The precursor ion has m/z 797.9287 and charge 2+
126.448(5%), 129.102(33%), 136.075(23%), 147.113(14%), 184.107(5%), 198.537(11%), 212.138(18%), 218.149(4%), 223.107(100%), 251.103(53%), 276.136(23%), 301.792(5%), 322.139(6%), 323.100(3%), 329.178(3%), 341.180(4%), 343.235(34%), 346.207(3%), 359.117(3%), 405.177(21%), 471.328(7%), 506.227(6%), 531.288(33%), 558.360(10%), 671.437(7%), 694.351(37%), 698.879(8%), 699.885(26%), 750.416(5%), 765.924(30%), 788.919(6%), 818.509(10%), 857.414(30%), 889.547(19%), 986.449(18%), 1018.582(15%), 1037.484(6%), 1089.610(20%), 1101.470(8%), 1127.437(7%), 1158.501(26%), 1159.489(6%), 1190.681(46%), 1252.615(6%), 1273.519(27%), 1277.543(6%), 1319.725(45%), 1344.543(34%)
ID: M[+15.9949]KETAEAFLSKPVK
How sure: confident
Chemical formula: C71H119N17O22S
Precursor error: -0.5 ppm
Intensity explained: 43%
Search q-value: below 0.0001
Protein: Iron-sulfur cluster biogenesis chaperone, mitochondrial (SMACR_03781, A0A8S8ZHR6)
Observed mass: 1593.843 Da
Fragment annotation:
1190.681  y11
1319.725  y12
343.235  y3
129.102  y1-H2O
765.924  precursor-CH4SO++
276.136  b2
405.177  b3
1089.610  y10
889.547  y8
212.138  b2-CH4SO
1018.582  y9
147.113  y1
818.509  y7
558.360  y5
471.328  y4
671.437  y6
1252.615  b11
1037.484  b9
506.227  b4
788.919  precursor-H2O++
341.180  b3-CH4SO

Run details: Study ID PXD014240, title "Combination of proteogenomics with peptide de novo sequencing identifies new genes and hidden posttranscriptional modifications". The sample was prepared from Sordaria macrospora. Sample details: strain: R19027 (wild type); genotype: wild type; genome: PRJNA391581; material: mycelium; time: 7 days; medium: BMM liquid medium; method: trypsin digestion, pH 8. For digestion, trypsin was used.